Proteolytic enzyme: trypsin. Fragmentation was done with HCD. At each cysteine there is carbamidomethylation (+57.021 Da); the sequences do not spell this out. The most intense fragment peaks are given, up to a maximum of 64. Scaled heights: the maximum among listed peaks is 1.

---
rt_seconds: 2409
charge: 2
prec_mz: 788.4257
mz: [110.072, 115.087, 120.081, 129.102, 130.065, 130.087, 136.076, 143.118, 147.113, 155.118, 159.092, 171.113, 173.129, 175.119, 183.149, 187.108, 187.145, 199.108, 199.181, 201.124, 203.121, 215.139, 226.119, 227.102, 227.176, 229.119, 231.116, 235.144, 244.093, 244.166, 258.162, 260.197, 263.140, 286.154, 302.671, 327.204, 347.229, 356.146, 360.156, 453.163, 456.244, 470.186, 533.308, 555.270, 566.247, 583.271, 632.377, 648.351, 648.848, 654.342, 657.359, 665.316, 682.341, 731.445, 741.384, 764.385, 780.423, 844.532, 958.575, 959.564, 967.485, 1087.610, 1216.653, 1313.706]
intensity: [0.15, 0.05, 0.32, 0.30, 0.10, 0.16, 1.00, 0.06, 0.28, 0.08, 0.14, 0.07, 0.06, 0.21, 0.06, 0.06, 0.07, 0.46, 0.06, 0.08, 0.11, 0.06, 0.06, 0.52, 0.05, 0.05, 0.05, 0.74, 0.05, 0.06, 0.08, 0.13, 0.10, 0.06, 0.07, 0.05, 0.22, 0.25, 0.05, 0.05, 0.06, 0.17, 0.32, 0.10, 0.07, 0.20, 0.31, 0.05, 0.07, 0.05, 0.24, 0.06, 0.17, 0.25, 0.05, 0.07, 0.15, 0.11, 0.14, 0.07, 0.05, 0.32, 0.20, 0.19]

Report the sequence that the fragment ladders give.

Precursor m/z 788.4257 at 2+ works out to 1574.837 Da neutral mass.

y series, C-terminal residue first, counted from water plus a proton (19.018):
y1 147.113: +128.095 = K
y2 260.197: +113.084 = L/I
y3 347.229: +87.032 = S
y4 533.308: +186.079 = W
y5 632.377: +99.069 = V
y6 731.445: +99.068 = V
y7 844.532: +113.087 = L/I
y8 958.575: +114.043 = N
y9 1087.610: +129.035 = E
y10 1216.653: +129.043 = E
y11 1313.706: +97.053 = P
The whole peptide (MH+) lies 262.14 above the last y ion, matching possibly V + Y

Reading, N- to C-terminus: <gap 262.14>PEENLVVWSLK (unresolved stretches are given as masses). Mass does not tell L from I, so L stands for either.

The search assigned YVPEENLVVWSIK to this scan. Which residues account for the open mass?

262.14: YV, 262.132 by calculation
Whole peptide: calculated 1574.834 Da, measured 1574.837.

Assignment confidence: 99%
Peaks accounted for:
ion	m/z
Imm-Y	136.076
a2	235.144
internal PE	227.102
internal PE-CO	199.108
y4	533.308
y9	1087.610
y5	632.377
y1-H2O	129.102
y1	147.113
internal PEE	356.146
y6	731.445
y11²⁺	657.359
y3	347.229
internal PEENL	583.271
y10	1216.653
y11	1313.706
internal PEEN	470.186
internal PEENLV	682.341
y1-NH3	130.087
y8	958.575
Imm-W	159.092
y2	260.197
y7	844.532
b2	263.140
internal SI	201.124
internal VW-CO	258.162
y11-NH3²⁺	648.848
internal SI-CO	173.129
internal VW	286.154
internal ENLV	456.244
internal EN	244.093
internal NLV	327.204
y11-H2O²⁺	648.351